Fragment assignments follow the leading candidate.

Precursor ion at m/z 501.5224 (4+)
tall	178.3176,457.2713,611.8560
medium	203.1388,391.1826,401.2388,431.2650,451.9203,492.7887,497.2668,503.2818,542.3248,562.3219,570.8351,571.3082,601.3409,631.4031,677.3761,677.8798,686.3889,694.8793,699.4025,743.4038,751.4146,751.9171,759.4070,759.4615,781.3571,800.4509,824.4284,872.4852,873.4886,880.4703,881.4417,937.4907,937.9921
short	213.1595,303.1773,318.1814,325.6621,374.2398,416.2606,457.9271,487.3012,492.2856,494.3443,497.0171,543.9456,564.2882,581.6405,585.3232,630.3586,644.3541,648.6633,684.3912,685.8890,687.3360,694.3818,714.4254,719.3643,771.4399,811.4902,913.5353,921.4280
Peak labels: 374.2398 is y3, 503.2818 is y4, 325.6621 is y5^2, 781.3571 is y6, 391.1826 is y6^2, 921.4280 is z8, 687.3360 is z12^2, 562.3219 is b10^2, 611.8560 is b11^2, 677.3761 is b12^2, 451.9203 is b12^3, 543.9456 is b14^3, 581.6405 is b15^3, 494.3443 is c4, 631.4031 is c5, 759.4615 is c6, 542.3248 is c9^2, 570.8351 is c10^2, 685.8890 is c12^2, 759.4070 is c13^2, 880.4703 is c15^2, 937.4907 is c16^2, 497.0171 is precursor-H2O^4, 497.2668 is precursor-NH3^4, 677.8798 is b12^2 isotope, 686.3889 is c12^2 isotope, 937.9921 is c16^2 isotope
Sequence: LLHIHQNIPGVMM(+15.99)EINK
ID confidence: 99%
Runners-up: none found
Theoretical neutral mass: 2002.0492 Da; Precursor mass error: +5.6 ppm; Matched intensity: 44%; Bond coverage: 11 of 16; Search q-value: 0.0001; Neutral mass: 2002.060 Da; Residues the ladder does not order: L1-I4, N7-P9
Likely co-fragmented peptide: SSLLNALAGR, 2+, precursor 501.29. Ions: 303.1773 is y3, 401.2388 is b4, 416.2606 is y4, 487.3012 is y5, 601.3409 is y6, 699.4025 is b7, 714.4254 is y7

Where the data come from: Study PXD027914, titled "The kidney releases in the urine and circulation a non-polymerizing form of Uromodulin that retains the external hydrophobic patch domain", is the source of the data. Experimental condition: organism: Homo sapiens; method: Orbitrap Fusion Lumos, trypsin digest, EThcD. Protein cleavage by trypsin. Fragmentation was done with EThcD.